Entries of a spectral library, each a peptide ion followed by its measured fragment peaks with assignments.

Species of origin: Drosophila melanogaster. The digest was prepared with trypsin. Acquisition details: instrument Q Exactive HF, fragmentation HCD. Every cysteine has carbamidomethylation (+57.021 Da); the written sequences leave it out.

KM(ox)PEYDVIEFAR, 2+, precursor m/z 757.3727
110.072=0.07
120.081=0.04 imm. F
129.102=0.32
136.076=0.04 imm. Y
137.619=0.02
141.103=0.04
143.118=0.05
167.118=0.05
175.119=0.08 y1
177.103=0.16
183.150=0.05
184.108=0.09
195.113=0.07
199.109=0.05
200.103=0.06
201.124=0.04
211.145=0.05
212.140=0.38 b2-CH4SO
227.103=0.07
229.118=0.02
242.150=0.05
244.092=0.05
244.167=0.05
276.137=0.18 b2
285.191=0.04
300.156=0.02
302.097=0.02
313.188=0.08
315.130=0.11
341.109=0.05
341.219=0.03
346.087=0.04
359.120=0.06
393.222=0.08 y3
412.146=0.03
428.213=0.05
430.156=0.05
456.135=0.05
474.144=0.02
505.193=0.04 int PEYD
527.173=0.09
545.187=0.16
568.346=0.03
615.337=0.03
619.801=0.07 y10++
630.277=0.04
635.350=0.07 y5
640.258=0.03
658.268=0.06
661.329=0.09
725.375=0.08 p-CH4SO++
726.364=0.04
734.419=0.18 y6
834.457=0.09
849.446=0.09 y7
905.478=0.04
976.520=0.06
1012.514=0.20 y8
1047.550=0.11
1141.556=0.05 y9
1238.606=1.00 y10
1321.646=0.07 y11-CH4SO
1332.632=0.02
1385.655=0.02
Certainty: high, 99%